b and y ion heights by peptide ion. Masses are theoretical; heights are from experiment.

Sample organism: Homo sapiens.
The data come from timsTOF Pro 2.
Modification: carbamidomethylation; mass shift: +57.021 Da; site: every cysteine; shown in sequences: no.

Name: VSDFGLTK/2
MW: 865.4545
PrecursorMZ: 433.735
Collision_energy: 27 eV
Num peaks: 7
248.160 12 y2
302.135 24 b3
361.245 11 y3
418.266 51 y4
565.334 100 y5
680.361 85 y6
767.393 88 y7

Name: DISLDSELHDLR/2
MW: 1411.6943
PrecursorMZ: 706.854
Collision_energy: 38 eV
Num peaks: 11
288.203 62 y2
316.150 95 b3
403.230 91 y3
540.289 63 y4
631.293 13 b6
653.373 90 y5
782.416 28 y6
869.448 65 y7
984.474 100 y8
1097.559 42 y9
1184.591 41 y10

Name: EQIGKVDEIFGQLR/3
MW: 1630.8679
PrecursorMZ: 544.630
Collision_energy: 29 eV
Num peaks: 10
416.262 36 y3
428.214 42 b4
473.283 65 y4
602.838 11 y10(2+)
620.352 100 y5
631.349 46 y11(2+)
733.436 35 y6
899.447 25 b8
977.505 64 y8
1076.573 12 y9

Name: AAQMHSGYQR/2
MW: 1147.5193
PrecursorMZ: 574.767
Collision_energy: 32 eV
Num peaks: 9
271.140 100 b3
402.181 14 b4
466.241 18 y3
523.262 54 y4
539.240 15 b5
610.294 47 y5
747.353 94 y6
878.394 21 y7
1006.452 56 y8

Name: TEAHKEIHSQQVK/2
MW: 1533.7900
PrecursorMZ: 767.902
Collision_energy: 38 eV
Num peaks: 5
567.289 42 b5
696.331 23 b6
726.389 70 y6
946.474 77 b8
1161.565 100 b10

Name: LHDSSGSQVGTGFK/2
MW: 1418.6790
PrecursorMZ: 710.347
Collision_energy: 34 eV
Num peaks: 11
251.150 89 b2
351.203 49 y3
366.177 65 b3
452.250 52 y4
453.209 100 b4
509.272 92 y5
540.241 21 b5
608.340 36 y6
880.452 33 y9
1054.516 21 y11
1169.543 63 y12

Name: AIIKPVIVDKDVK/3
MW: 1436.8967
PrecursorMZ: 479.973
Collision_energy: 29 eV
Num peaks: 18
246.181 28 y2
298.213 81 b3
361.208 88 y3
426.307 64 b4
489.303 63 y4
506.806 12 y9(2+)
523.360 24 b5
539.355 95 b10(2+)
570.853 29 y10(2+)
596.869 77 b11(2+)
604.330 99 y5
622.429 53 b6
627.395 13 y11(2+)
703.398 65 y6
735.513 28 b7
816.483 14 y7
915.551 40 y8
1012.604 100 y9